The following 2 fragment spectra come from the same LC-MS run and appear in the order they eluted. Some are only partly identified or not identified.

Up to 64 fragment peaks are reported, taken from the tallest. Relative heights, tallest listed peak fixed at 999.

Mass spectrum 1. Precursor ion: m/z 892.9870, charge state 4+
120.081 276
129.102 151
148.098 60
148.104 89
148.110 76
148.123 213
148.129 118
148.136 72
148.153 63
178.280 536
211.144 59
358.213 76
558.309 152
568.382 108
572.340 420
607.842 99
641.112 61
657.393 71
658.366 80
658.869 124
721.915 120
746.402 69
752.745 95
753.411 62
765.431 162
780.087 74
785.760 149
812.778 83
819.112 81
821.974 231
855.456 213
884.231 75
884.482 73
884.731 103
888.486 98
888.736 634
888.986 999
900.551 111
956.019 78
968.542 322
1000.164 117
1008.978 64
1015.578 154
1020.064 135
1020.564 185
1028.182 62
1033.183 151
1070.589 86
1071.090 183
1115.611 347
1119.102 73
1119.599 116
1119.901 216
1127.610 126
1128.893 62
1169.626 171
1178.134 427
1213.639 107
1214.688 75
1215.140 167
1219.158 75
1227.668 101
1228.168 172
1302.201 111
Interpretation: unidentified
Measured neutral mass: 3567.919 Da

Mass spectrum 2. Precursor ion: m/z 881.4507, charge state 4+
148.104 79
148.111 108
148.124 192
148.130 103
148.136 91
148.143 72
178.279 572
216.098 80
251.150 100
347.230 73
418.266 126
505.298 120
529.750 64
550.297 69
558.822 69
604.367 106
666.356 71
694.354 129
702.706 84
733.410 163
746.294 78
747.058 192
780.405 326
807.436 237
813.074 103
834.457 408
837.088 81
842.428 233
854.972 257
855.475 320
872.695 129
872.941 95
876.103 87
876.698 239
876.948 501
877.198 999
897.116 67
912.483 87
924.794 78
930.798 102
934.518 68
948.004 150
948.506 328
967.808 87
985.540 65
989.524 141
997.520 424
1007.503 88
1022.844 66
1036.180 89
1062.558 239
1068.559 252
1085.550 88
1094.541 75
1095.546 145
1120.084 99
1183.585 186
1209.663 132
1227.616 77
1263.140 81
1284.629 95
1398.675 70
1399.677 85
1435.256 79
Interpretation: unassigned
Measured neutral mass: 3521.774 Da

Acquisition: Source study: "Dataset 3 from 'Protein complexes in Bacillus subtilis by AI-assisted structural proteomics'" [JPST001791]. The sample analysed here came from Bacillus subtilis subsp. subtilis str. 168. Cells crosslinked in suspension with DSSO, lysed; soluble proteome fractionated by protein SEC into pools; tryptic digestion; crosslinked peptides enriched by SCX and separated by peptide SEC; Orbitrap Fusion Lumos or Q Exactive HF LC-MS/MS. Digestion protease: trypsin. Spectrometer: Orbitrap Fusion Lumos.